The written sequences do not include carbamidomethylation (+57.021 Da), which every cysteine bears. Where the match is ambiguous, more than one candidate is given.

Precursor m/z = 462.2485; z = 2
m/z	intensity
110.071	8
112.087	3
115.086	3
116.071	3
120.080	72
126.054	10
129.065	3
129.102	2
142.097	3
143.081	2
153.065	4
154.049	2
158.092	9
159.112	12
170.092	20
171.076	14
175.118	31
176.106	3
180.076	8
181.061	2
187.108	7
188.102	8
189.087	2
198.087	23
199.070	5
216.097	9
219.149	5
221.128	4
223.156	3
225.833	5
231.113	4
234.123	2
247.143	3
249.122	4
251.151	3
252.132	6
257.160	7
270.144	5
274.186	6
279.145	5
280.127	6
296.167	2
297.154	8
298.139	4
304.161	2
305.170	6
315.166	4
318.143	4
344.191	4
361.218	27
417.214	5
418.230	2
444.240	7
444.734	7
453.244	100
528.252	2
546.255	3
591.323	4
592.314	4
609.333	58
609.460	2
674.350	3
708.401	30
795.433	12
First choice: QSVFTSVR
Confidence in the match: almost certain
Modified residues: none; Chemical formula: C40H66N12O13; Monoisotopic mass: 922.4872 Da; Error: -5.2 ppm; Bonds covered: 6 of 7; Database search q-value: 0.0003; Source protein: SWI/SNF-related matrix-associated actin-dependent regulator of chromatin subfamily A member 4 (SMARCA4, P51532); Location: 1554-1561; Measured neutral mass: 922.482 Da; Residues the ladder does not order: F4-T5
Explained peaks:
imm(R-NH3): 112.087
imm(F): 120.080
y1-NH3: 158.092
internal SV-CO: 159.112
internal TS-H2O: 171.076
y1: 175.118
internal SV: 187.108
a2: 188.102
internal TS: 189.087
b2-H2O: 198.087
b2-NH3: 199.070
b2: 216.097
internal VF-CO: 219.149
internal FT-CO: 221.128
internal FT-H2O: 231.113
internal VF: 247.143
internal FT: 249.122
y2-NH3: 257.160
y2: 274.186
y5-H2O^2+: 296.167
b3-H2O: 297.154
b3-NH3: 298.139
y5^2+: 305.170
b3: 315.166
y3-NH3: 344.191
y3: 361.218
precursor-H2O^2+: 453.244
b5-NH3: 546.255
y5-H2O: 591.323
y5: 609.333
y6: 708.401
y7: 795.433

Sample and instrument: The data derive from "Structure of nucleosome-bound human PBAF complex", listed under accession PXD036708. Origin (species): Homo sapiens. Conditions of this sample: strain: Expi293F; material: purified recombinant PBAF complex bound to acetylated nucleosome; treatment: DSS cross-linking with ADP-BeF3. Protein cleavage by trypsin. Recorded with HCD fragmentation (instrument: Q Exactive).